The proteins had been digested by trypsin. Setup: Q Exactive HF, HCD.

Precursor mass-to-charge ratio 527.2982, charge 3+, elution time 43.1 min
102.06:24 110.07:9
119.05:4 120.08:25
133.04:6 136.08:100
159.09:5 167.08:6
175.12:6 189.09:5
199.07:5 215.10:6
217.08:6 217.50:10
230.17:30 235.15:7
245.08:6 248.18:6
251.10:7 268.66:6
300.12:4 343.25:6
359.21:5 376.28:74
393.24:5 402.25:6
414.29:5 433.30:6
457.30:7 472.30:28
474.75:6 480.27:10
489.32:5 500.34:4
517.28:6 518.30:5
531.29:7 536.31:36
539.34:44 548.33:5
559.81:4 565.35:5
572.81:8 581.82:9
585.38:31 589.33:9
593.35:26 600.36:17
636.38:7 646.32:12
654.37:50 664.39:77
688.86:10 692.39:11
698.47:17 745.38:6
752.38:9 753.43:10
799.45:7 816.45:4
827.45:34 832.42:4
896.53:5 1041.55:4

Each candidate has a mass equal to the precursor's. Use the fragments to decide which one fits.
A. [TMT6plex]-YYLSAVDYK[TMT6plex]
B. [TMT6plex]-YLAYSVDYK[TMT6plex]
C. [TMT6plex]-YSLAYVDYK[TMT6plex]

Candidate C, [TMT6plex]-YSLAYVDYK[TMT6plex].

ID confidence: 0.99
Ions assigned: 136.08: Y immonium | 215.10: VD internal | 230.17: tag ion | 376.28: y1 | 393.24: b1 | 480.27: b2 | 539.34: y2 | 565.35: a3 | 593.35: b3 | 654.37: y3 | 664.39: b4 | 753.43: y4 | 799.45: a5 | 827.45: b5 | 1041.55: b7